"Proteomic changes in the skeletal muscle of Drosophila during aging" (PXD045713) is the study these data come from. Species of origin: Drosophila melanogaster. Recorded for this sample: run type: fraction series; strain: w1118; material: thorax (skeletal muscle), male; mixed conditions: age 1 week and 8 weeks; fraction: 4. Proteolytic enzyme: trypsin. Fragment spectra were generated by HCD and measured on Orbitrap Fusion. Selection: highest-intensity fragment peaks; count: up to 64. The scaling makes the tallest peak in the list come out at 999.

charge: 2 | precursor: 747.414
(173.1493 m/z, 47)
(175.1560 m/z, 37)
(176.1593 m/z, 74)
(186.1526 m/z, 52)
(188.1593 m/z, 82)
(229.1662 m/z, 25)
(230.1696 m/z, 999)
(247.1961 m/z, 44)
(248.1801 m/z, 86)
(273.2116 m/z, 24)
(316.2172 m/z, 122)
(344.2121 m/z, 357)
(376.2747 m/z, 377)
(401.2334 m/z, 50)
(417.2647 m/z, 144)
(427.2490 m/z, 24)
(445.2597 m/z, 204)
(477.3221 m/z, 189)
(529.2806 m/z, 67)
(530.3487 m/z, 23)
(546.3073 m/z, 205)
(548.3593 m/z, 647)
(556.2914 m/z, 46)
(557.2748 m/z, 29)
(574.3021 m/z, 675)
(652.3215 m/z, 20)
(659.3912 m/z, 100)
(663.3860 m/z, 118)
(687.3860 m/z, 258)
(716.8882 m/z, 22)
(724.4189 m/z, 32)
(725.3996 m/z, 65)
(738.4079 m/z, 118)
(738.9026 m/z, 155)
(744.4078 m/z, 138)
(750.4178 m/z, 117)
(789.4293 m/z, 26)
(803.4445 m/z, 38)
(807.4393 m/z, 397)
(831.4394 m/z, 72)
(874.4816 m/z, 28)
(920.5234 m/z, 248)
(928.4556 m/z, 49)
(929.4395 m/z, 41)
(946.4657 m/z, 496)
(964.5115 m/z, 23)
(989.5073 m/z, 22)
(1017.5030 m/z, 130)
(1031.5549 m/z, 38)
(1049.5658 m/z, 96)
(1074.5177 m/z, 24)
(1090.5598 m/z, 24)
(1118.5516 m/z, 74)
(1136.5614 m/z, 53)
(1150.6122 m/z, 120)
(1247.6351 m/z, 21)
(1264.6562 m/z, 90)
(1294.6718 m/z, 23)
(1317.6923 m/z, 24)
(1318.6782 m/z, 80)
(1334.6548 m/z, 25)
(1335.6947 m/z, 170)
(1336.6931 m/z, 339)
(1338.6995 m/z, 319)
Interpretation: [TMT6plex]-NTELGSDATK[TMT6plex] (almost certain)
Molecular formula: C57[13C]8H110N14[15N]2O23; Backbone bonds with an ion: 9 of 9; Source protein: Chromatin-remodeling complex ATPase chain Iswi (Iswi, Q24368); Taxon: Drosophila melanogaster; Observed mass: 1492.813 Da; Order not fixed by the main ion series: none
Annotated peaks: 230.17: whole tag, 574.30: b3+, 548.36: y3+, 946.47: b7+, 807.44: y6+, 376.27: y1+, 344.21: b1+, 687.39: b4+, 920.52: y7+, 546.31: a3+, 445.26: b2+, 477.32: y2+, 738.90: p-NH3++, 417.26: a2+, 744.41: b5+, 1017.50: b8+, 316.22: a1+, 1150.61: y9+, 738.41: p-H2O++, 663.39: y4+, 750.42: y5+, 659.39: a4+, 1049.57: y8+, 1118.55: b9+, 831.44: b6+, 928.46: b7-H2O+, 556.29: b3-H2O+, 929.44: b7-NH3+, 803.44: a6+, 1031.55: y8-H2O+, 557.27: b3-NH3+, 789.43: y6-H2O+, 427.25: b2-H2O+, 1090.56: a9+, 530.35: y3-H2O+, 989.51: a8+